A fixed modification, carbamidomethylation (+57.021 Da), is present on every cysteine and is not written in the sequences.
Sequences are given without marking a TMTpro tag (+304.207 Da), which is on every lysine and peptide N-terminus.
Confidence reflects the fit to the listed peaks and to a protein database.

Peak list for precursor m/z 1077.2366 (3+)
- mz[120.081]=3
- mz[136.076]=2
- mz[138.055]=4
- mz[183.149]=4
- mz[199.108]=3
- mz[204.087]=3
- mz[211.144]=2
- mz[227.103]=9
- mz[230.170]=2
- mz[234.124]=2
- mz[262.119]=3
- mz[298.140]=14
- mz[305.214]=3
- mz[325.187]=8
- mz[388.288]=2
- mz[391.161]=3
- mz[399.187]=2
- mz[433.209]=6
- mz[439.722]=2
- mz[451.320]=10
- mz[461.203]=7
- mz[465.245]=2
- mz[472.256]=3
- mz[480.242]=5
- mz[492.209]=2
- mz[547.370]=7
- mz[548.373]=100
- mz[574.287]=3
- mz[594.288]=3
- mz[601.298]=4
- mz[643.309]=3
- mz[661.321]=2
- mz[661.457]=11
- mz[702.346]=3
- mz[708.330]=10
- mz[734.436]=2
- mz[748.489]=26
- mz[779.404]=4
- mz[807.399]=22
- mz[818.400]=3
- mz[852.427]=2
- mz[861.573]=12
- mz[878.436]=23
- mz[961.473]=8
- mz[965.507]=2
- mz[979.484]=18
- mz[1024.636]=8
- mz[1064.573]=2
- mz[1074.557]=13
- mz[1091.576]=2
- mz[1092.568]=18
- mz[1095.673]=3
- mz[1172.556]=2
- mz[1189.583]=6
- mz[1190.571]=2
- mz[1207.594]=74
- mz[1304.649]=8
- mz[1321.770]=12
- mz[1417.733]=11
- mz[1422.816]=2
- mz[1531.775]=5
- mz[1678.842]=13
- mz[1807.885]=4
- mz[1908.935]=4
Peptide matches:
1. CENVATLDPINFETPEAYISLPK (99%)
Mods: only the fixed ones
Share of listed intensity explained: 91%
Bond coverage: 21 of 22
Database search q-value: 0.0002
Order not fixed by the main ion series: P15-E16
Peak assignments:
mz,ion
451.32,y1
548.37,y2
661.46,y3
748.49,y4
861.57,y5
1024.64,y6
1095.67,y7
1321.77,y9
1422.82,y10
465.25,b1
594.29,b2
708.33,b3
807.40,b4
878.44,b5
979.48,b6
1092.57,b7
1207.59,b8
1304.65,b9
1417.73,b10
1531.78,b11
1678.84,b12
1807.89,b13
1908.94,b14
961.47,b6-H2O
1074.56,b7-H2O
1189.58,b8-H2O
1190.57,b8-NH3
779.40,a4
1064.57,a7
183.15,PI-CO internal
199.11,TP internal
211.14,PI internal
227.10,PE internal
234.12,NF-CO internal
262.12,NF internal
298.14,PEA internal
325.19,PIN internal
391.16,NFE internal
399.19,TPEA internal
461.20,PEAY internal
472.26,PINF internal
492.21,NFET internal
574.29,PEAYI internal
601.30,PINFE internal
661.32,PEAYIS internal
702.35,PINFET internal
120.08,imm(F)
136.08,imm(Y)
305.21,whole tag

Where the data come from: The biological source of the sample is Rattus norvegicus. Sample details: material: hippocampus; time: young adult (8 weeks old at start); tmt mix: ethanol gavage and water gavage rats; fraction: 24. Protease: trypsin. The measurements were made on Q Exactive HF.